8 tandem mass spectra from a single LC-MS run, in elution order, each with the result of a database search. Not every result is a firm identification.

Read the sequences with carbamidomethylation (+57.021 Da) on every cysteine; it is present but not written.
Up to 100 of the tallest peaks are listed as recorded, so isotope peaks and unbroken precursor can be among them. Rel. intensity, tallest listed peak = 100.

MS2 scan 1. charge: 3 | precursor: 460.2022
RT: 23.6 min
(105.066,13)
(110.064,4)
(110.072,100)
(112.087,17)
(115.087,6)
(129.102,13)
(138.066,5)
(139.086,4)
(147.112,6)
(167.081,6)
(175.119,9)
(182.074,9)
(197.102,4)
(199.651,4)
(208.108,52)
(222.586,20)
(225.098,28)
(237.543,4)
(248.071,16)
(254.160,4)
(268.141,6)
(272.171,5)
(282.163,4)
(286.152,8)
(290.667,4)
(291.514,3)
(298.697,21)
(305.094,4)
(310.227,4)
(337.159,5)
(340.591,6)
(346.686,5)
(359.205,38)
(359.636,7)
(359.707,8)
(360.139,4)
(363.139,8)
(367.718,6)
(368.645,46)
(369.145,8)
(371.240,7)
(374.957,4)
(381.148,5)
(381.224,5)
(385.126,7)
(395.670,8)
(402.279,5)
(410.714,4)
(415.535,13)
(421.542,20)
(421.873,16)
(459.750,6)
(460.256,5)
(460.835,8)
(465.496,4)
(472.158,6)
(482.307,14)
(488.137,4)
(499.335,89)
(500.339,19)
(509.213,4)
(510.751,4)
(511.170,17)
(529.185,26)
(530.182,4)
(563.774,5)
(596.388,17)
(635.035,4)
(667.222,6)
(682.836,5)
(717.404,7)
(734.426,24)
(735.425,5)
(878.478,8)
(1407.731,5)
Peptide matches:
  HSCSGSS(+79.97)PPRVK, leaning, 65%
  HSCSGS(+79.97)SPPRVK, doubtful, 30%
The fragments leave the site open.
Assignments, taking the likeliest candidate:
110.07 H immonium
112.09 R-NH3 immonium
129.10 y1-H2O
147.11 y1
197.10 a2
225.10 b2
248.07 int(SC)
254.16 int(PR)
298.70 y5(2+)
385.13 b3
402.28 y3
472.16 b4
482.31 y4-NH3
499.34 y4
500.34 y4+i
511.17 b5-H2O
529.19 b5
596.39 y5

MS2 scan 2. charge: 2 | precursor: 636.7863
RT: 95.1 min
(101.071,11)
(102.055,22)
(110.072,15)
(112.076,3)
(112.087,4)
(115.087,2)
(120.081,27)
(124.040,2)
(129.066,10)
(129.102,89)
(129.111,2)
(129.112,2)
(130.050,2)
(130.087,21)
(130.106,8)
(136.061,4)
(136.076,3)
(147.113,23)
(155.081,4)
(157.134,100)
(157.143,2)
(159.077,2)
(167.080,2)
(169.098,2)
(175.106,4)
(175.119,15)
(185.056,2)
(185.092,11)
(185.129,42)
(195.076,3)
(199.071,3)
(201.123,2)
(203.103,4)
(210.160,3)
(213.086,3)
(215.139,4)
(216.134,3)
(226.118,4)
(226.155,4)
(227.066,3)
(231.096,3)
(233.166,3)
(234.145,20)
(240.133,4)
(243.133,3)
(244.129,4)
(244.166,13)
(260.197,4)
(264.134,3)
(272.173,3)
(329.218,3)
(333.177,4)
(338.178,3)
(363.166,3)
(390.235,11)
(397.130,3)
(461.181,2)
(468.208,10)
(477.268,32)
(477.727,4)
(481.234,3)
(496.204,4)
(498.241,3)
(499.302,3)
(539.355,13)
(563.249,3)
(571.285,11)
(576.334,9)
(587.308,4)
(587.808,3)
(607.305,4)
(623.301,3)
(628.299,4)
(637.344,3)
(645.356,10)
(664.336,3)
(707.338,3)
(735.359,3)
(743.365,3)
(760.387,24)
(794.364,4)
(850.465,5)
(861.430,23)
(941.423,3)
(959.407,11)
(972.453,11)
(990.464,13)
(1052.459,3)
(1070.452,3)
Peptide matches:
  ALETDS(+79.97)VSGVSK, fairly confident, 85%
  anything else, doubtful, 15%
Assignments:
102.06 E immonium
129.10 y1-H2O
130.09 y1-NH3
147.11 y1
157.13 a2
185.13 b2
203.10 int(ET-CO)
213.09 int(ET-H2O)
215.14 int(LE-CO)
216.13 y2-H2O
226.12 int(VSG-H2O)
231.10 int(ET)
234.15 y2
243.13 int(LE)
244.13 int(VSG)
363.17 y7-H2O(2+)
390.24 y4
477.27 y5
576.33 y6
645.36 y7-H3PO4
760.39 y8-H3PO4
861.43 y9-H3PO4
959.41 y9

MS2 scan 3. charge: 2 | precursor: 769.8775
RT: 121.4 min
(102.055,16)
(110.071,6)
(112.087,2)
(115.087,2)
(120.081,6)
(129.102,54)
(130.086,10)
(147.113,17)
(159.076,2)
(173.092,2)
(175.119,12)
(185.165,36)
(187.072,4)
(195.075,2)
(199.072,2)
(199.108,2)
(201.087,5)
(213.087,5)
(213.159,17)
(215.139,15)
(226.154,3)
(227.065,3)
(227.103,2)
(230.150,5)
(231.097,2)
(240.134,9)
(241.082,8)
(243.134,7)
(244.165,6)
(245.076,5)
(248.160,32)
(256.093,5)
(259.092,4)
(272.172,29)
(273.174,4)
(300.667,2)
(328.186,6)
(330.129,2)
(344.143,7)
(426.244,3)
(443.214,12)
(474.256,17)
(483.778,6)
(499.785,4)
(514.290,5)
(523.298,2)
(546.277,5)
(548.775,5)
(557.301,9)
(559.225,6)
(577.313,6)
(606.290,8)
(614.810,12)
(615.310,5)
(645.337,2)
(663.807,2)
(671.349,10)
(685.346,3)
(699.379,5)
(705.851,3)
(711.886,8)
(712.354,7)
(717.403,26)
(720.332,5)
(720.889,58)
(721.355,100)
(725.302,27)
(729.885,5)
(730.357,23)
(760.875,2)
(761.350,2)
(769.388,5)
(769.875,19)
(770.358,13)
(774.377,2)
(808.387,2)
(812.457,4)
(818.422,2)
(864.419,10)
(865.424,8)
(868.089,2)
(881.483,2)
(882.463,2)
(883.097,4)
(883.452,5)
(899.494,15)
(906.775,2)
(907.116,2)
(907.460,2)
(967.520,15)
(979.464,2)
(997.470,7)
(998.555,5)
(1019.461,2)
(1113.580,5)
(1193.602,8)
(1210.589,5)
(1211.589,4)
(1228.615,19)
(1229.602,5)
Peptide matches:
  VLDDVSIRS(+79.97)PETK, confident, 99%
Assignments:
102.06 E immonium
112.09 R-NH3 immonium
129.10 y1-H2O
130.09 y1-NH3
147.11 y1
185.17 a2
199.11 int(PE-CO)
213.09 int(ET-H2O)
213.16 b2
227.10 int(PE)
230.15 y2-H2O
231.10 int(ET)
248.16 y2
328.19 b3
330.13 int(DDV)
344.14 int(LDD)
443.21 b4
474.26 y4
499.79 y9-H3PO4(2+)
548.78 y9(2+)
557.30 y10-H3PO4(2+)
606.29 y10(2+)
614.81 y11-H3PO4(2+)
615.31 y11-H3PO4(2+)+i
663.81 y11(2+)
671.35 y12-H3PO4(2+)
699.38 y6-H3PO4
720.89 precursor-H3PO4(2+)
760.88 precursor-H2O(2+)
769.88 precursor(2+)
812.46 y7-H3PO4
899.49 y8-H3PO4
967.52 b9-H3PO4
979.46 y8-H2O
997.47 y8
998.56 y9-H3PO4
1113.58 y10-H3PO4
1228.62 y11-H3PO4

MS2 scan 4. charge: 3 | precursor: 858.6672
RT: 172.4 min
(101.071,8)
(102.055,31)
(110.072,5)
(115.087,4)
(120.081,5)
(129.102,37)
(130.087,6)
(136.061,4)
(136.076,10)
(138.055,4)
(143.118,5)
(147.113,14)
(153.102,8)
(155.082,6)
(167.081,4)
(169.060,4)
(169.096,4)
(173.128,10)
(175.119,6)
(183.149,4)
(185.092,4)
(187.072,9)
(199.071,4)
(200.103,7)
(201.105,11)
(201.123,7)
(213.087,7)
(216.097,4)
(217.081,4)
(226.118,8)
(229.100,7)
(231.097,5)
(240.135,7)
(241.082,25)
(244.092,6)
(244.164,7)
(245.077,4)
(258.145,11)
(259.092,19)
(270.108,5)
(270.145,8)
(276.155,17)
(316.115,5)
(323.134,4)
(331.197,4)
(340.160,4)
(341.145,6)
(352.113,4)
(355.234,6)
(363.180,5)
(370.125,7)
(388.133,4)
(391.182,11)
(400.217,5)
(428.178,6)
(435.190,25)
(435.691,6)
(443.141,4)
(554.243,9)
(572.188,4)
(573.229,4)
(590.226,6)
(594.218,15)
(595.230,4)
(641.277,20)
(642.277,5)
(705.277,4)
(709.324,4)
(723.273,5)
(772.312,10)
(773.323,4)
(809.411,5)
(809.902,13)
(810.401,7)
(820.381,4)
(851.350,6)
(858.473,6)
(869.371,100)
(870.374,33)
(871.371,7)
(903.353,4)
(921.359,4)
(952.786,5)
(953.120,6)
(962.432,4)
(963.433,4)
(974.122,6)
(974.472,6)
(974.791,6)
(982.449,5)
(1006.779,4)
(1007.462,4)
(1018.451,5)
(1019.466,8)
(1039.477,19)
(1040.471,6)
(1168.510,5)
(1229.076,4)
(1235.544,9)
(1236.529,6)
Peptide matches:
  QASASYDS(+79.97)EEEEEGLPMSYDEK, fairly confident, 85%
  QASAS(+79.97)YDSEEEEEGLPMSYDEK, doubtful, 10%
The fragments leave the site open.
Assignments, taking the likeliest candidate:
101.07 a1
102.06 E immonium
129.10 y1-H2O
130.09 y1-NH3
136.08 Y immonium
147.11 y1
200.10 b2
258.15 y2-H2O
270.11 b3-NH3
276.16 y2
316.12 int(EEG)
340.16 b4-H2O
341.15 b4-NH3
370.13 int(EEE-H2O)
388.13 int(EEE)
391.18 y3
428.18 b5-NH3
435.19 y7(2+)
435.69 y7(2+)+i
554.24 y4
594.22 int(PMSYD)
641.28 y5
642.28 y5+i
705.28 b7-H2O
772.31 y6
851.35 y7-H2O
869.37 y7
870.37 y7+i
871.37 y7+2i
921.36 b9-H3PO4
982.45 y8
1039.48 y9
1168.51 y10

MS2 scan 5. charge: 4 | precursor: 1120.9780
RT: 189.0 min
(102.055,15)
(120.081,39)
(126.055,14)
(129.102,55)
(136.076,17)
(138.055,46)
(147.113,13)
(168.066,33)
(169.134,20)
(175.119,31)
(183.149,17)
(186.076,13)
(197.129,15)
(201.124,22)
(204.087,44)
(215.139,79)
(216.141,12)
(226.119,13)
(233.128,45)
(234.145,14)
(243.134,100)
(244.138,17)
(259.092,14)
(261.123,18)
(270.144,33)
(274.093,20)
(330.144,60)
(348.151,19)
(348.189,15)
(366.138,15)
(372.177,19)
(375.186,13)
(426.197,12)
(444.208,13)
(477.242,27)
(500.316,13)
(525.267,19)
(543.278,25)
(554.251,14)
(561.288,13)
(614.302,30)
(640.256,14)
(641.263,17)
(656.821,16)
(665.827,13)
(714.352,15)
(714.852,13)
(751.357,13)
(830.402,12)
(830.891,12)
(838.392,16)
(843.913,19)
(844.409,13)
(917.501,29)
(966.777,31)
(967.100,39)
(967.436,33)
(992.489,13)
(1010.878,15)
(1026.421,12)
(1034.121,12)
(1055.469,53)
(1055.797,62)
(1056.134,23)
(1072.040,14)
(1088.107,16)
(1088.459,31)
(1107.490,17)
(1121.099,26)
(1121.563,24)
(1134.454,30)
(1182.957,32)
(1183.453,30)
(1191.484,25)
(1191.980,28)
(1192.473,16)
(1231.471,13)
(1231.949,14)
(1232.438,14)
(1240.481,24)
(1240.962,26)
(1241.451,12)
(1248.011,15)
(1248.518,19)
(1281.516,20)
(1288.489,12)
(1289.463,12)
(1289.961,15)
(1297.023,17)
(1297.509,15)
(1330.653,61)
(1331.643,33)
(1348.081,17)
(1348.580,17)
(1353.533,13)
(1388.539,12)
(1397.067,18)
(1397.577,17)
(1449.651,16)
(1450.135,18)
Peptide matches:
  SSISSVLKDPDSNPYSLLDNTES(+79.97)DQTADTDAS(+79.97)ESHHSTNR, tentative, 40%
  SSISSVLKDPDSNPYSLLDNTESDQT(+79.97)ADTDAS(+79.97)ESHHSTNR, doubtful, 25%
  SSISSVLKDPDSNPYSLLDNTESDQTADT(+79.97)DAS(+79.97)ESHHSTNR, doubtful, 15%
  anything else, doubtful, 20%
The fragments leave the site open.
Assignments, taking the likeliest candidate:
102.06 E immonium
136.08 Y immonium
175.12 y1
270.14 b3-H2O
375.19 b4
444.21 b5-H2O
477.24 y4
543.28 b6-H2O
554.25 y10-H3PO4(2+)
561.29 b6
614.30 y5
656.82 b13-H2O(2+)
665.83 b13(2+)
714.35 b14(2+)
714.85 b14(2+)+i
751.36 y6
830.40 b16-H2O(2+)
830.89 b16-NH3(2+)
838.39 y7
917.50 b9
1010.88 y18-H3PO4(2+)
1107.49 y10-H3PO4
1134.45 y9
1182.96 y21-H3PO4(2+)
1183.45 y21-H3PO4(2+)+i
1231.95 y21(2+)
1240.48 y22-H3PO4(2+)
1289.46 y22(2+)
1289.96 y22(2+)+i
1297.02 y23-H3PO4(2+)
1330.65 b13
1353.53 y24-H3PO4(2+)
1397.07 y25-H3PO4(2+)
1397.58 y25-H3PO4(2+)+i

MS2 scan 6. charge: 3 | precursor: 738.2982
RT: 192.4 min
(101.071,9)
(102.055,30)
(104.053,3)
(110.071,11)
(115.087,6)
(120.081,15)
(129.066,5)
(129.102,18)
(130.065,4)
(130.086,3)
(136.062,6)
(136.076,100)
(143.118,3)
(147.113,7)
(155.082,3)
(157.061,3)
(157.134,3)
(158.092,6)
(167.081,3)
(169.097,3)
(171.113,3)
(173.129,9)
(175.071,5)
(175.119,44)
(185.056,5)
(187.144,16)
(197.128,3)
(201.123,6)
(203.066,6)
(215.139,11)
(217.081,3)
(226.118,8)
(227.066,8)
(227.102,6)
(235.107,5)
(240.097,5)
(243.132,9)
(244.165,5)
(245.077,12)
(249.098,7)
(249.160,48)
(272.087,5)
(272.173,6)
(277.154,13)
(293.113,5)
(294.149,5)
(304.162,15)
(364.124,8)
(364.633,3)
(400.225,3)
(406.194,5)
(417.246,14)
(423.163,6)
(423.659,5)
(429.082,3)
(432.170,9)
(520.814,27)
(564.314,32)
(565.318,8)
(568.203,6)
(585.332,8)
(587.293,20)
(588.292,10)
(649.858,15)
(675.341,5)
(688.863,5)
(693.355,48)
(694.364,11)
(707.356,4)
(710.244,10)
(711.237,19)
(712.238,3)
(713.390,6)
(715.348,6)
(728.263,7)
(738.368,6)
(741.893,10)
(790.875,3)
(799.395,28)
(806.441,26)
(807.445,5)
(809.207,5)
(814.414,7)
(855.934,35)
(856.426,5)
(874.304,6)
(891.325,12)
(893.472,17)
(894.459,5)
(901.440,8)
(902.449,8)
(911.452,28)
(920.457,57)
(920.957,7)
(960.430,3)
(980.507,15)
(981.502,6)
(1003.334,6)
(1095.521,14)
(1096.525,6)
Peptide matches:
  QHDYS(+79.97)DYEDSSLEFLER, confident, 99%
Assignments:
101.07 a1
102.06 E immonium
110.07 H immonium
120.08 F immonium
136.08 Y immonium
158.09 y1-NH3
175.12 y1
249.10 b2-NH3
304.16 y2
364.12 b3-NH3
364.63 b6-H3PO4(2+)
417.25 y3
564.31 y4
565.32 y4+i
568.20 b9-H3PO4(2+)
675.34 y5-H2O
693.36 y5
694.36 y5+i
728.26 b6-H3PO4
806.44 y6
807.45 y6+i
809.21 b6-NH3
891.33 b7-H3PO4
893.47 y7
980.51 y8
981.50 y8+i

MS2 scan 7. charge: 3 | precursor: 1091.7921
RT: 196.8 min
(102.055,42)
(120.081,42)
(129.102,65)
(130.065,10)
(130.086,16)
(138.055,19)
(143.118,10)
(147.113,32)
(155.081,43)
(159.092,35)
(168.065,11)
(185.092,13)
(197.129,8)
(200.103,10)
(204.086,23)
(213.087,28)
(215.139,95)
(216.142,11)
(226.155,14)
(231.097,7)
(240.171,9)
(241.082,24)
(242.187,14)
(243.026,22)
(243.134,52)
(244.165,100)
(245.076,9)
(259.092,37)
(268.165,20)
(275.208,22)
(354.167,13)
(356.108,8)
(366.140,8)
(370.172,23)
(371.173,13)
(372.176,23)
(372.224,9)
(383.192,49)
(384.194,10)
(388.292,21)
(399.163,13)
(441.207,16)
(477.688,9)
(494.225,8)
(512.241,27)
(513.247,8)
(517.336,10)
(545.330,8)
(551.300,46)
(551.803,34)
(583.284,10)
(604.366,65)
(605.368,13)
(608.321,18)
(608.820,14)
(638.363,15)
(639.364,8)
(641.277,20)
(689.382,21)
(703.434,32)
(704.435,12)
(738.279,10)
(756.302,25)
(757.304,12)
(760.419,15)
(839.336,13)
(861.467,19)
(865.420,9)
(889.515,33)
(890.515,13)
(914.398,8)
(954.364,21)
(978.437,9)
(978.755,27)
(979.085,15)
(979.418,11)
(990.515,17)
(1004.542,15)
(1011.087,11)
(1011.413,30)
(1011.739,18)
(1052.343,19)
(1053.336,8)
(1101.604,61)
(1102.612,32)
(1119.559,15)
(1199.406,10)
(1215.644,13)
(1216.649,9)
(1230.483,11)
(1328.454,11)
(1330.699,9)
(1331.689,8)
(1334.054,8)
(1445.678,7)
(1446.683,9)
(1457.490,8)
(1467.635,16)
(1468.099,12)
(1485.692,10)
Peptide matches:
  LEPGLDEEDT(+79.97)DFEEEDDNPDWVSELKK, fairly confident, 90%
Assignments:
102.06 E immonium
120.08 F immonium
129.10 y1-H2O
130.09 y1-NH3
147.11 y1
159.09 W immonium
215.14 a2
216.14 a2+i
243.13 b2
268.17 int(PGL)
275.21 y2
383.19 int(PGLD)
384.19 int(PGLD)+i
388.29 y3
517.34 y4
551.30 y9(2+)
551.80 y9(2+)+i
604.37 y5
605.37 y5+i
608.32 y10(2+)
608.82 y10(2+)+i
641.28 int(PGLDEE)
703.43 y6
704.44 y6+i
889.52 y7
890.52 y7+i
1004.54 y8
1215.64 y10
1216.65 y10+i
1445.68 y12
1446.68 y12+i

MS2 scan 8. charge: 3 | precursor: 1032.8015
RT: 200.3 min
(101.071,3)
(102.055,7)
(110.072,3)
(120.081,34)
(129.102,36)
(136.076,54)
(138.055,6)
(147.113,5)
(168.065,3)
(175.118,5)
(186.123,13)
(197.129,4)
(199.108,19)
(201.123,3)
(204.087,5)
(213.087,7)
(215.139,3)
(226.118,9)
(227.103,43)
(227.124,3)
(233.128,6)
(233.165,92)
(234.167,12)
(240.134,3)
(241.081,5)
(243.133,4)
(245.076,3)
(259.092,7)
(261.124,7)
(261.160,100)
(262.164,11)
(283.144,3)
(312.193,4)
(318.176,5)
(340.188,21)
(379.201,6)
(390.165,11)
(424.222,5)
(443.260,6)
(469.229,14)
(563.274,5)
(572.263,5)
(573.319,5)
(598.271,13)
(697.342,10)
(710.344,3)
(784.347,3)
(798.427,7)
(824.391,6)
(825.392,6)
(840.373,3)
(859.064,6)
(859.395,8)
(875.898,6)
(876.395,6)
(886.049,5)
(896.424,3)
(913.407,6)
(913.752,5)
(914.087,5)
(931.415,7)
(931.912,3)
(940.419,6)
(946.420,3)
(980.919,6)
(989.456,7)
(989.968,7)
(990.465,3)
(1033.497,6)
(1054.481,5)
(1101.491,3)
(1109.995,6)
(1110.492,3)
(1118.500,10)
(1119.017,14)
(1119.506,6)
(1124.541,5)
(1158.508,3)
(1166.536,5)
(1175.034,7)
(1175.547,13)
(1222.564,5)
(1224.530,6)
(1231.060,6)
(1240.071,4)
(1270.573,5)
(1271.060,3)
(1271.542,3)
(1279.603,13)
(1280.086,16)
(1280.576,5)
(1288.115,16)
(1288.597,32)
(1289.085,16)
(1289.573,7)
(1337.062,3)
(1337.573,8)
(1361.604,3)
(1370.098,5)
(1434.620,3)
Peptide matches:
  IFYPEIEEVQALDDT(+79.97)ERGSGGFGSTGKN, tentative, 60%
  IFYPEIEEVQALDDTERGS(+79.97)GGFGSTGKN, doubtful, 35%
The fragments leave the site open.
Assignments, taking the likeliest candidate:
101.07 Q immonium
102.06 E immonium
120.08 F immonium
136.08 Y immonium
186.12 int(GK)
199.11 int(PE-CO)
215.14 int(EI-CO)
227.10 int(PE)
233.13 int(YP-CO)
233.17 a2
234.17 a2+i
241.08 int(EE-H2O)
243.13 int(EI)
259.09 int(EE)
261.12 int(YP)
261.16 b2
262.16 b2+i
318.18 y3
340.19 int(PEI)
390.17 int(YPE)
424.22 b3
469.23 int(PEIE)
563.27 y6
598.27 int(PEIEE)
697.34 int(PEIEEV)
710.34 y7
824.39 y9
825.39 y9+i
840.37 y17-H3PO4(2+)
875.90 y18-H3PO4(2+)
876.40 y18-H3PO4(2+)+i
989.46 y20-H3PO4(2+)
1118.50 y22-H3PO4(2+)
1124.54 y12
1175.03 y23-H3PO4(2+)

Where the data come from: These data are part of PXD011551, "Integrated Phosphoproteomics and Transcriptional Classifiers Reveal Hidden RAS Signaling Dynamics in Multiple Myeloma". Organism: Homo sapiens. Experimental condition: health: multiple myeloma; strain: AMO-1; extract: phosphopeptide enrichment (Fe3+-IMAC). The proteins had been digested by trypsin. Fragmentation: HCD; instrument: Q Exactive Plus.